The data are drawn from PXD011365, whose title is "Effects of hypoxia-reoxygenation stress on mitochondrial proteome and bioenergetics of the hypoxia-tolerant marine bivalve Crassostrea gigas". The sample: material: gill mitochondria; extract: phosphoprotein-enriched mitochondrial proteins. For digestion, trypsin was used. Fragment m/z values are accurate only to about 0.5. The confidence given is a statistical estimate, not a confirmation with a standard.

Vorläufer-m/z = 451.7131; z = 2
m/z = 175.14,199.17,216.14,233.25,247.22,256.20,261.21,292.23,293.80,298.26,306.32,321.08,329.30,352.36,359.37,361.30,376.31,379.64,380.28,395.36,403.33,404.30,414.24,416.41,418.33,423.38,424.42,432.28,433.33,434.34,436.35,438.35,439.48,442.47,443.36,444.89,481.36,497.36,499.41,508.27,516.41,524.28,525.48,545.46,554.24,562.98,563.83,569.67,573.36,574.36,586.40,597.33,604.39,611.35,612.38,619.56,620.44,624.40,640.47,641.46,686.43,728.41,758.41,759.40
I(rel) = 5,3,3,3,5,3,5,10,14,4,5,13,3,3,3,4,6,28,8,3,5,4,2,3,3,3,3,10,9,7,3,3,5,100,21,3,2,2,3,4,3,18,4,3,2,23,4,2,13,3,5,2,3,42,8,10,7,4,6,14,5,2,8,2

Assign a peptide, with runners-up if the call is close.
SGFSAFMR
Conf.: 95%
Could also be: none

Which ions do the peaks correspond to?
y_1 175.14; b_3 292.23; y_6^2+ 379.64; b_5-18 432.28; precursor-18^2+ 442.47; y_4 524.28; y_4 13C 525.48; b_6 597.33; y_5 611.35; y_5 13C 612.38; b_7 728.41; y_6 758.41; y_6 13C 759.40

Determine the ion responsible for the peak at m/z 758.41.
m/z 758.41 is labelled y_6, which refers to the last 6 residues (FSAFMR), charge 1+.

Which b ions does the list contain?
b3, b6 and b7.